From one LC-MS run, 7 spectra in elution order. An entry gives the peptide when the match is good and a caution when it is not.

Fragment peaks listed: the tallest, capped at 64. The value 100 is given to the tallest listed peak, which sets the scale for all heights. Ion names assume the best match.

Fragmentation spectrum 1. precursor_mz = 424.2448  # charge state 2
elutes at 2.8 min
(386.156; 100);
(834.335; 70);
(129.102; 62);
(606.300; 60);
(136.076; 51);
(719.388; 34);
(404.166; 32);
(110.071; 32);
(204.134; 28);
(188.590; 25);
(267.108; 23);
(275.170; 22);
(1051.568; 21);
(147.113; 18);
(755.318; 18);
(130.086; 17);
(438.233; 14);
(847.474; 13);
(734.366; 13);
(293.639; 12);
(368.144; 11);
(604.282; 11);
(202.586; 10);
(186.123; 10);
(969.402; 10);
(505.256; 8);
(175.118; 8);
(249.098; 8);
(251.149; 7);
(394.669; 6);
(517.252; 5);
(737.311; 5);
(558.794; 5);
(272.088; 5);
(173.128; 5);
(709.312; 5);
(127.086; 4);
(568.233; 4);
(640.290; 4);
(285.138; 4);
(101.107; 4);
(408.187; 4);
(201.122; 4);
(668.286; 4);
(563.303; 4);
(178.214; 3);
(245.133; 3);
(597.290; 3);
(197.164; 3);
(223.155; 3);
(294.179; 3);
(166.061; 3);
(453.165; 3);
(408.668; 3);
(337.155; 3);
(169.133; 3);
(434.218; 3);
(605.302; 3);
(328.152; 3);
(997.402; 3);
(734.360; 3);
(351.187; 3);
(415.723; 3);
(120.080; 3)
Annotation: 606.30 -> y5; 719.39 -> y6; 505.26 -> y4; 175.12 -> y1; 101.11 -> a1; 434.22 -> y3
Assignment: KLTAMQR
Reliability: 0.85
Other contenders: another sequence or form (prob. 0.15)
Mass error: +0.6 ppm; Share of listed intensity explained: 13%; Bonds covered: 5 of 6

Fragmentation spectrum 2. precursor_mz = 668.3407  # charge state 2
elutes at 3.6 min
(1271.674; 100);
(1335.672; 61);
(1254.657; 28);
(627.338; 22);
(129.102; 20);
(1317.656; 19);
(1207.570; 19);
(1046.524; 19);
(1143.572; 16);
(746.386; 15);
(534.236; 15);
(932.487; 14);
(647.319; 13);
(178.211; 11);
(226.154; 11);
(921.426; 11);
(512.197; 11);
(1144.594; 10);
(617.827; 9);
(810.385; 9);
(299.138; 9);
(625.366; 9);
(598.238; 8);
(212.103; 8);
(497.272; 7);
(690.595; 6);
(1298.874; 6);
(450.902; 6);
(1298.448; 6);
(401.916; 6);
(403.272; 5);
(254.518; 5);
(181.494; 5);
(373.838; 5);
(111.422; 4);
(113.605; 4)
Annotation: 1335.67 -> precursor; 129.10 -> y1-H2O; 1207.57 -> y11; 1046.52 -> y10-CH4SO; 746.39 -> y7-CH4SO; 534.24 -> y5-CH4SO; 932.49 -> y9-CH4SO; 647.32 -> y6-CH4SO; 226.15 -> b2; 810.39 -> y7; 625.37 -> b6; 598.24 -> y5
Assignment: KPNSVVISC[Carbamidomethyl]GM[Oxidation]K
Reliability: 0.85
Other contenders: another sequence or form (prob. 0.15)
Mass error: -1.3 ppm; Share of listed intensity explained: 40%; Bonds covered: 5 of 11

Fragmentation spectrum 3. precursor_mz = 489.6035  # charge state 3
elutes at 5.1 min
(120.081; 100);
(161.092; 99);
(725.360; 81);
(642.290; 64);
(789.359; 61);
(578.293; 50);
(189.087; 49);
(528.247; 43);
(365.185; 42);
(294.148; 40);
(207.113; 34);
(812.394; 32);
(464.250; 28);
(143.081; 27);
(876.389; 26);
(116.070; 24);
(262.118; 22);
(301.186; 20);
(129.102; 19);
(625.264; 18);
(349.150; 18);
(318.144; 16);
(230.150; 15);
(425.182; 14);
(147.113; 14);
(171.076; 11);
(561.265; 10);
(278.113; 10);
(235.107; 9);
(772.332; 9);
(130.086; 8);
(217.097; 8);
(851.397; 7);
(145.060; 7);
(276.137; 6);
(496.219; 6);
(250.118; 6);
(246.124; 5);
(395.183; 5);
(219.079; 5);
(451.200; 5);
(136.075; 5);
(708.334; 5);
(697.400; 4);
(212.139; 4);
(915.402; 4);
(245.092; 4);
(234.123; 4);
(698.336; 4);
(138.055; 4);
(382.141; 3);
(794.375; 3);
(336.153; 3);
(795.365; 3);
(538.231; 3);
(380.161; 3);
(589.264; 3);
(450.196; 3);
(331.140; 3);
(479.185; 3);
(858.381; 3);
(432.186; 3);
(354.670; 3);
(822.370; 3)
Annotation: none made
Assignment: not identified

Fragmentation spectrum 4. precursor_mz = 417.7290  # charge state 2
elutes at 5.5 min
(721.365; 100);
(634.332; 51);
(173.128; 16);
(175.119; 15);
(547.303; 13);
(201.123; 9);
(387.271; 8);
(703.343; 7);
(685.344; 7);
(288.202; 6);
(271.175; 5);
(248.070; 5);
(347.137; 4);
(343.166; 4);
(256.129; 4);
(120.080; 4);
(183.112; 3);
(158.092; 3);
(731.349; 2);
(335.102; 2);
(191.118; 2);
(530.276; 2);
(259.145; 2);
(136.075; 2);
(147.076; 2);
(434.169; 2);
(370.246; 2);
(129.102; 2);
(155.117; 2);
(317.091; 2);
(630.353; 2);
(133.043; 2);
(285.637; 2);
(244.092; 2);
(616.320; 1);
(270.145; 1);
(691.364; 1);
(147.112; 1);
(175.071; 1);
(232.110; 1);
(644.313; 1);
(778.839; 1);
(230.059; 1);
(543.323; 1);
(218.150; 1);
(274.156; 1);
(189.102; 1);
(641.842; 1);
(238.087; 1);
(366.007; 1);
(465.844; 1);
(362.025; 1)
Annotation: 721.37 -> y6; 634.33 -> y5; 173.13 -> a2; 175.12 -> y1; 547.30 -> y4; 201.12 -> b2; 387.27 -> y3; 288.20 -> y2; 271.18 -> y2-NH3; 248.07 -> int. SC[Carbamidomethyl]; 347.14 -> int. SC[Carbamidomethyl]V; 183.11 -> b2-H2O; 158.09 -> y1-NH3; 335.10 -> int. SSC[Carbamidomethyl]; 530.28 -> y4-NH3; 147.08 -> int. SS-CO; 434.17 -> int. SSC[Carbamidomethyl]V; 370.25 -> y3-NH3; 317.09 -> int. SSC[Carbamidomethyl]-H2O; 133.04 -> imm C(cam); 616.32 -> y5-H2O; 270.15 -> b3-H2O; 175.07 -> int. SS; 230.06 -> int. SC[Carbamidomethyl]-H2O; 274.16 -> y4^2
Assignment: ISSC[Carbamidomethyl]VLR
Reliability: 0.95
Other contenders: n/a
Mass error: +0.6 ppm; Share of listed intensity explained: 82%; Bonds covered: 6 of 6

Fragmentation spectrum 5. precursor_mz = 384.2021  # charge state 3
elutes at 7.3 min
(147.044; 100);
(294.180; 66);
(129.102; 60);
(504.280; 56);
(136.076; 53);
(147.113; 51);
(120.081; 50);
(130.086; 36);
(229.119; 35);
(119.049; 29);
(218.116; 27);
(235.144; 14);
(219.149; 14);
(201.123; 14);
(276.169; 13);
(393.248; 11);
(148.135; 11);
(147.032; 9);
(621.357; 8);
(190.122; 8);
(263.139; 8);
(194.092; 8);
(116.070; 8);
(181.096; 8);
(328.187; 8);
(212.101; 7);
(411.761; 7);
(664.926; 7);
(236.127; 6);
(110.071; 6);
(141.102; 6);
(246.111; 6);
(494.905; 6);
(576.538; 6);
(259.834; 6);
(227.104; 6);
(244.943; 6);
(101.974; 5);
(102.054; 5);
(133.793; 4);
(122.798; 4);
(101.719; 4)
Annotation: none made
Assignment: not identified

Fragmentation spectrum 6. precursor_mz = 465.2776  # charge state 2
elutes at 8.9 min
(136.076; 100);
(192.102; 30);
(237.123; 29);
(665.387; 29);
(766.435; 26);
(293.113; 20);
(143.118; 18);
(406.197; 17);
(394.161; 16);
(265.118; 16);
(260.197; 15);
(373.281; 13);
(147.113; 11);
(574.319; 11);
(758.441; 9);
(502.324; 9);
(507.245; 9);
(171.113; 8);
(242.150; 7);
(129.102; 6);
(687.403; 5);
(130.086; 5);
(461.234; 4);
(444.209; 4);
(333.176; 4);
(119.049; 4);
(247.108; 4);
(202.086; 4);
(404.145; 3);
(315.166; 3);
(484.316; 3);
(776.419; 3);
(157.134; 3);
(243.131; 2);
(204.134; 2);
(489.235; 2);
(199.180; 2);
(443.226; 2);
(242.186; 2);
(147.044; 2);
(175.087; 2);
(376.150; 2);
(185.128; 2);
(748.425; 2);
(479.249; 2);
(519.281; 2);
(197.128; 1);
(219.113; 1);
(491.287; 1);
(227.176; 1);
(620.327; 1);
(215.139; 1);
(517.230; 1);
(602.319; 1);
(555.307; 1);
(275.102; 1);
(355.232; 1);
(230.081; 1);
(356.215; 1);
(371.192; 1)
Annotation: none made
Assignment: no reliable match

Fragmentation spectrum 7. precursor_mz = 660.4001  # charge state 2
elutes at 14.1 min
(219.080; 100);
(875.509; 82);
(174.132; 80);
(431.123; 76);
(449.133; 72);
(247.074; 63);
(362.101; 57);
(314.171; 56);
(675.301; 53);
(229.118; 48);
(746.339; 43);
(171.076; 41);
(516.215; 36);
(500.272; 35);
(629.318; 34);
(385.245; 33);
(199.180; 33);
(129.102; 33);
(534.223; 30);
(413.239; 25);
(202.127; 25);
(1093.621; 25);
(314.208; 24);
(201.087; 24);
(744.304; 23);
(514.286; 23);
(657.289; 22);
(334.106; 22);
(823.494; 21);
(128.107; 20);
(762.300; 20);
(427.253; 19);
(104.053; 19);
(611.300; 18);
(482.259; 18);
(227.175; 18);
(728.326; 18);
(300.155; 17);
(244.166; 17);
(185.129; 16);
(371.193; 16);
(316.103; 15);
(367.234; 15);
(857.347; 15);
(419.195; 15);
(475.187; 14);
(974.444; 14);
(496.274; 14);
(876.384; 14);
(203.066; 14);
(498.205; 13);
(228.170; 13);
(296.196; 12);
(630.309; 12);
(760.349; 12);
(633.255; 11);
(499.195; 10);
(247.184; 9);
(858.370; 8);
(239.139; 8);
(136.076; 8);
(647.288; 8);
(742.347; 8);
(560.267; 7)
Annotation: none made
Assignment: unidentified

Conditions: Sample conditions: material: cells. Cleavage enzyme: trypsin. Spectra from Orbitrap Fusion Lumos.